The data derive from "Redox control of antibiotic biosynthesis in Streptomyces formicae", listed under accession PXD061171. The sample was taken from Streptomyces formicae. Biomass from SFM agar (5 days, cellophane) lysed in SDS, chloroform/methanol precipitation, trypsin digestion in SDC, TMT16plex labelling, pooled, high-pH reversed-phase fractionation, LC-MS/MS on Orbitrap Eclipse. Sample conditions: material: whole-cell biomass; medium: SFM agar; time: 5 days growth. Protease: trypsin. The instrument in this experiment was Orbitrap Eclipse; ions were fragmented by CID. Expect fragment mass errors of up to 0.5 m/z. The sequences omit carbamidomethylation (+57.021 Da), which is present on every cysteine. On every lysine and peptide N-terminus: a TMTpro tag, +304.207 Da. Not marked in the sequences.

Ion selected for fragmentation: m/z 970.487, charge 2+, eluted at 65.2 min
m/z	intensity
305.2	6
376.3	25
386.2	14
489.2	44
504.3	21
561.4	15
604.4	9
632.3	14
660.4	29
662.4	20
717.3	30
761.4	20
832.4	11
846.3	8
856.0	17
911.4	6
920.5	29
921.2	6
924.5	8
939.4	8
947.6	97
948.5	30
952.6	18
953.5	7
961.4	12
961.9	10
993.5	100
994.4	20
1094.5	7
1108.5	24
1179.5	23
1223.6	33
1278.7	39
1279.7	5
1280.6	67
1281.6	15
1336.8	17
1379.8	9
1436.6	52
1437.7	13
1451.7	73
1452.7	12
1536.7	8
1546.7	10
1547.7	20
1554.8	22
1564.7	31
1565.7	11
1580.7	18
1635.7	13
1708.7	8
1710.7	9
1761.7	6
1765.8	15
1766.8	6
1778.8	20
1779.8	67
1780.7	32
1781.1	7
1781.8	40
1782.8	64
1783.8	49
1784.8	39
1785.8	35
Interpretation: AQGVTADFELDENAR (confidence 99%)
Molecular formula: C76[13C]7H131N21[15N]2O30
Theoretical neutral mass: 1938.9608 Da
Cleavages seen: 13 of 14
Protein: 3-isopropylmalate dehydratase small subunit (leuD, A0A291QGB7)
Residues: 146-160
Neutral mass: 1938.959 Da
Stretches of unproven order: N13-A14
What each peak is: 993.5 (y8) | 947.6 (b7) | 1451.7 (b11) | 1280.6 (y11) | 1436.6 (y13) | 489.2 (y4) | 1223.6 (b9) | 1564.7 (y14) | 717.3 (y6) | 948.5 (b7+i) | 660.4 (b4) | 376.3 (b1) | 1108.5 (y9) | 1179.5 (y10) | 504.3 (b2) | 1547.7 (y14-NH3) | 761.4 (b5) | 994.4 (y8+i) | 1580.7 (b12) | 1336.8 (b10) | 561.4 (b3) | 1765.8 (b14) | 1281.6 (y11+i) | 1437.7 (y13+i) | 961.4 (precursor-H2O(2+)) | 1452.7 (b11+i) | 832.4 (b6) | 1565.7 (y14+i) | 1546.7 (y14-H2O) | 604.4 (y5) | 1379.8 (y12) | 846.3 (y7) | 1094.5 (b8) | 1766.8 (b14+i)